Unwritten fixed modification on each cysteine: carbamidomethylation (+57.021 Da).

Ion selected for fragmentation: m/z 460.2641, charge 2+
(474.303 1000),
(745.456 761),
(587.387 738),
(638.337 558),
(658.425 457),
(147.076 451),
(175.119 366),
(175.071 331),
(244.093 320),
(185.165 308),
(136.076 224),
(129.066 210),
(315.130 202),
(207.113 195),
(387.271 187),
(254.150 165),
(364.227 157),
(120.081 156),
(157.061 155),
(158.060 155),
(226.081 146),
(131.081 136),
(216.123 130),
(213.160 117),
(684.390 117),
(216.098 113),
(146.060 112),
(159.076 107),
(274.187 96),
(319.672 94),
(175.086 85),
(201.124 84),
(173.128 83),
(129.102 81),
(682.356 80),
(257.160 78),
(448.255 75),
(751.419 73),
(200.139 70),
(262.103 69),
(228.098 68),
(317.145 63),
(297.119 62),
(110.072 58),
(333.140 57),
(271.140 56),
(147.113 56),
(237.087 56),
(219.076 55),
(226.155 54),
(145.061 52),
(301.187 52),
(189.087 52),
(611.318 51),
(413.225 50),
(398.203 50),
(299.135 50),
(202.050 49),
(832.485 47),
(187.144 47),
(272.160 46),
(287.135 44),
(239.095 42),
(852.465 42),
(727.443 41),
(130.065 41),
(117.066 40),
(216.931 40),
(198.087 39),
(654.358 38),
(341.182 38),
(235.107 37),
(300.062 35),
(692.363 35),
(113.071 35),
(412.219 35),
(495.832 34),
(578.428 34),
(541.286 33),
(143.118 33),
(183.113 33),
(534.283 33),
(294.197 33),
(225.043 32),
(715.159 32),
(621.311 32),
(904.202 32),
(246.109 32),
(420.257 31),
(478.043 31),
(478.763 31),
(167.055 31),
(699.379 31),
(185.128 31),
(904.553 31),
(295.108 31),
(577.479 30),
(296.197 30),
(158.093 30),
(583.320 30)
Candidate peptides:
- SSSALSIVR: 99%
Modifications: none; Calculated monoisotopic mass: 918.5134 Da; Precursor mass error: +0.2 ppm; Backbone bonds with an ion: 8 of 8; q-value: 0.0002; From protein: Cytochrome b-c1 complex subunit 2, mitochondrial (A0A0F7SJD9); Species: Phaffia rhodozyma; Measured neutral mass: 918.514 Da; Order not fixed by the main ion series: none
Fragment matches:
y1 +R	175.119
y2 +V	274.187
y3 +I	387.271
y4 +S	474.303
y5 +L	587.387
y5^2+	294.197
y6 +A	658.425
y7 +S	745.456
y8 +S	832.485
b2 +SS	175.071
b3 +S	262.103
b4 +A	333.140
y1-NH3	158.093
y2-NH3	257.160
y7-H2O	727.443
y7-H2O^2+	364.227
b2-H2O	157.061
b3-H2O	244.093
b4-H2O	315.130
a2	147.076
internal-SA-CO	131.081
internal-SA	159.076
internal-LS-CO	173.128
internal-LS-H2O	183.113
internal-AL	185.128
internal-IV-CO	185.165
internal-LS	201.124
internal-IV	213.160
internal-SSA-H2O	228.098
internal-SSA	246.109
internal-SAL-H2O	254.150
internal-SAL	272.160

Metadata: Source species: Phaffia rhodozyma. Conditions of this sample: strain: CBS 6938; genotype: wild type; material: cells; time: 12 h culture; extract: K-ε-GG ubiquitin remnant peptide enrichment. The proteins had been digested by trypsin. MS2 spectra: HCD, acquired on Q Exactive HF-X.